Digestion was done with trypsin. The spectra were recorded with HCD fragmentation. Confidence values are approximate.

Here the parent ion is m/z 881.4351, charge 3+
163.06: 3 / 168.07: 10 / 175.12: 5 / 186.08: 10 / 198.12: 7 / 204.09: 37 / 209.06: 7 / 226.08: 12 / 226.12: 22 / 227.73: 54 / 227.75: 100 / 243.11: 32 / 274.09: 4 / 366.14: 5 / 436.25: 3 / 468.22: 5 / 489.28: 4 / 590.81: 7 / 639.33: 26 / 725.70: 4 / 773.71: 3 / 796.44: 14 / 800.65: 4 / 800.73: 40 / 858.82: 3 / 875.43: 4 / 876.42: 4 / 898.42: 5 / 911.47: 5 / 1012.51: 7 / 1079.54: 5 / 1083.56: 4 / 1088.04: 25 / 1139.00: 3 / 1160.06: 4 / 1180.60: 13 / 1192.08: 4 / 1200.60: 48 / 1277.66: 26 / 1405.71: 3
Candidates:
#1 NQPQPLTNQSEQPPATDGLHSNLR | 0.99
Molecular formula: C110H176N36O40; Calculated mass: 2641.2845 Da; Precursor mass error: -0.4 ppm; Matched intensity: 56%; Bond coverage: 12 of 23; Neutral mass: 2641.283 Da
Peak identities: {"1200.60": "y22++", "800.73": "y22+++", "243.11": "b2", "639.33": "y12++", "1277.66": "y12", "1088.04": "y20++", "226.12": "QP internal", "796.44": "y7", "1180.60": "y11", "226.08": "b2-NH3", "1012.51": "y9", "590.81": "y11++", "198.12": "QP-CO internal", "175.12": "y1", "468.22": "b4", "1079.54": "y20-NH3++", "911.47": "y8", "1192.08": "y22-NH3++", "876.42": "b8-NH3", "489.28": "y4", "875.43": "y16++", "1083.56": "y10", "1405.71": "y13", "436.25": "PQPL internal"}